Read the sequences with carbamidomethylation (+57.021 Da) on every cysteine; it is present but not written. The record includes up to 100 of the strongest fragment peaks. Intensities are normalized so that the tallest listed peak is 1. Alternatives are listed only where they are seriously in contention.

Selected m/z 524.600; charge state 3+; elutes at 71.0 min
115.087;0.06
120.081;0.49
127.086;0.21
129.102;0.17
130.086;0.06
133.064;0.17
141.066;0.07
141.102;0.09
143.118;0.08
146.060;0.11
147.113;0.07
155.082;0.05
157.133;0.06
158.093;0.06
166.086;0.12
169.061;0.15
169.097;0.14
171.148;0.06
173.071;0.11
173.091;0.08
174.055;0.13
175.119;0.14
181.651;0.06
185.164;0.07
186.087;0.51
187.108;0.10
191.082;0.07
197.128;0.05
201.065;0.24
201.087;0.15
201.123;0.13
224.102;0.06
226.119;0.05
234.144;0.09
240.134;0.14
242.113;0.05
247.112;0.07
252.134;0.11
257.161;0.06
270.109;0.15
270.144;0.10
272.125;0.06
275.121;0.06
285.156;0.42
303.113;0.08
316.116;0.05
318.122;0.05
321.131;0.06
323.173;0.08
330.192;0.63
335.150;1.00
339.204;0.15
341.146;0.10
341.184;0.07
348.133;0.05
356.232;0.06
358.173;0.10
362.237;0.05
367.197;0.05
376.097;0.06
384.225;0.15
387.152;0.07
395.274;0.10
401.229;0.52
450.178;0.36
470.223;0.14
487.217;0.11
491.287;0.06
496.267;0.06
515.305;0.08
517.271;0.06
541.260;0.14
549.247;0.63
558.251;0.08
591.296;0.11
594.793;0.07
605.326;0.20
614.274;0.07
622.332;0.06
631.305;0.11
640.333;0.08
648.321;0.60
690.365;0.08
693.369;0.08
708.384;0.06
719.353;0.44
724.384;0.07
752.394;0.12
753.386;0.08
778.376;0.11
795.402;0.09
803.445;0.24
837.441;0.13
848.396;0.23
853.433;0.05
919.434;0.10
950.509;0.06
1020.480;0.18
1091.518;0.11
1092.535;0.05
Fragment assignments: 175.12 y_1, 335.15 y_2, 450.18 y_3, 549.25 y_4, 648.32 y_5, 719.35 y_6, 848.40 y_7, 919.43 y_8, 1020.48 y_9, 1091.52 y_10, 594.79 y_11(2+), 186.09 b_2, 285.16 b_3, 384.23 b_4, 318.12 y_2-NH3, 169.06 b_2-NH3, 367.20 b_4-NH3, 158.09 a_2, 257.16 a_3, 356.23 a_4, 252.13 int. PAT-H2O, 270.14 int. PAT, 272.13 int. AEA, 341.18 int. PATA, 470.22 int. PATAE, 541.26 int. PATAEA
First choice: ANVVPATAEAVVDCR
Conf.: 99%
Explained intensity: 42% | Bond coverage: 13 of 14 | Protein: Conserved protein (dapE2, L7N684) | Species: Mycobacterium tuberculosis | Order taken from the database: A1-N2

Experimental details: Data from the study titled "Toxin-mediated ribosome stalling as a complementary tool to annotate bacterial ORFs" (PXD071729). The sample comes from Mycobacterium tuberculosis H37Rv. The sample was digested using trypsin. Measurements were performed with Orbitrap Eclipse as the instrument.